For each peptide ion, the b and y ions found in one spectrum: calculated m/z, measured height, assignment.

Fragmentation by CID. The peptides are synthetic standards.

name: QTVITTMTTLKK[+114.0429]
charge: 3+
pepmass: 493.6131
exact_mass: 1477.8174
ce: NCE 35
mz_values: [195.13, 230.11, 251.67, 261.16, 302.19, 329.18, 352.72, 389.25, 418.24, 442.27, 468.76, 502.33, 519.29, 543.31, 575.83, 603.38, 609.84, 625.36, 644.36, 675.89, 704.43, 775.40, 835.47, 876.45, 936.52]
intensity_values: [1, 5, 2, 18, 17, 3, 34, 26, 27, 6, 82, 36, 100, 4, 31, 57, 21, 27, 15, 7, 51, 6, 9, 2, 1]
label: ["y2++", "b2", "y3++", "y1", "y4++", "b3", "y5++", "y2", "y6++", "b4", "y7++", "y3", "y8++", "b5", "y9++", "y4", "b11++", "y10++", "b6", "y11++", "y5", "b7", "y6", "b8", "y7"]

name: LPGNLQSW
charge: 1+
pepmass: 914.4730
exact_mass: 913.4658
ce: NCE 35
mz_values: [292.13, 382.21, 420.19, 495.29, 533.27, 623.35, 647.31, 704.34, 710.38, 801.39]
intensity_values: [5, 49, 3, 42, 4, 90, 9, 7, 58, 100]
label: ["y2", "b4", "y3", "b5", "y4", "b6", "y5", "y6", "b7", "y7"]

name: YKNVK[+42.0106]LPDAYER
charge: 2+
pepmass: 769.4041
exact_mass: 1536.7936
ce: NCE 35
mz_values: [292.17, 304.16, 394.74, 406.21, 467.22, 500.78, 505.28, 517.27, 538.26, 623.82, 653.29, 675.38, 687.87, 750.34, 788.47, 863.43, 885.52, 1000.55, 1033.53, 1071.58, 1132.60, 1234.65, 1246.64, 1363.69]
intensity_values: [10, 1, 2, 7, 3, 1, 11, 1, 31, 2, 6, 24, 9, 100, 42, 57, 2, 20, 68, 3, 26, 2, 58, 5]
label: ["b2", "y2", "b6++", "b3", "y3", "b8++", "b4", "y8++", "y4", "y10++", "y5", "b5", "y11++", "y6", "b6", "y7", "b7", "b8", "y8", "b9", "y9", "b10", "y10", "b11"]

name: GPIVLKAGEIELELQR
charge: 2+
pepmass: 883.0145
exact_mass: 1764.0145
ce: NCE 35
mz_values: [268.17, 303.18, 367.23, 416.26, 480.32, 489.80, 543.79, 545.30, 608.41, 643.36, 658.39, 679.45, 699.90, 736.47, 749.44, 787.43, 795.96, 805.98, 854.50, 865.51, 900.51, 978.60, 1029.56, 1086.58, 1107.64, 1157.62, 1220.72, 1285.71, 1349.77, 1398.80, 1462.85, 1497.86, 1590.91]
intensity_values: [2, 2, 8, 8, 16, 1, 3, 11, 8, 14, 12, 29, 12, 9, 17, 21, 2, 6, 6, 35, 24, 13, 14, 84, 9, 100, 9, 38, 11, 15, 4, 5, 4]
label: ["b3", "y2", "b4", "y3", "b5", "b10++", "y9++", "y4", "b6", "y11++", "y5", "b7", "y12++", "b8", "y13++", "y6", "b15++", "y14++", "y15++", "b9", "y7", "b10", "y8", "y9", "b11", "y10", "b12", "y11", "b13", "y12", "b14", "y13", "b15"]